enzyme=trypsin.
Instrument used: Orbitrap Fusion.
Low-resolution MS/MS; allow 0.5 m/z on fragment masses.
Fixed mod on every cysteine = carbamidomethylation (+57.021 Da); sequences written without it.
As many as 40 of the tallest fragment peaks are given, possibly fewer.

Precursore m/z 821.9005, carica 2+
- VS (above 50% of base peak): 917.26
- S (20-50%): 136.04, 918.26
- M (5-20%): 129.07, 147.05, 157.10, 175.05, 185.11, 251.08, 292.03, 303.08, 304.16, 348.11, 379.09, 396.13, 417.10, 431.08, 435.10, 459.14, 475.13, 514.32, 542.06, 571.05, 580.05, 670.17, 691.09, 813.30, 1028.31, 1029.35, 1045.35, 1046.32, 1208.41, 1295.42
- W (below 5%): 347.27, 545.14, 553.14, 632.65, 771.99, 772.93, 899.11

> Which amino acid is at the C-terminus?
It is lysine (K).

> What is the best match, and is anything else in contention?
ALYSYQPETDQVTK, probability 99%

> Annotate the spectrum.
[(917.26, "y8"), (136.04, "immonium Y"), (918.26, "y8 13C"), (185.11, "b2"), (1028.31, "y9-NH3"), (157.10, "a2"), (417.10, "b4-H2O"), (1045.35, "y9"), (435.10, "b4"), (129.07, "y1-H2O"), (580.05, "b5-H2O"), (475.13, "y4"), (348.11, "b3"), (459.14, "y8^2+"), (1208.41, "y10"), (691.09, "y6"), (1046.32, "y9 13C"), (147.05, "y1"), (1029.35, "y9-NH3 13C"), (1295.42, "y11"), (347.27, "y3")]

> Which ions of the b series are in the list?
b2, b3 and b4.

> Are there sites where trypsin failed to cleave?
No.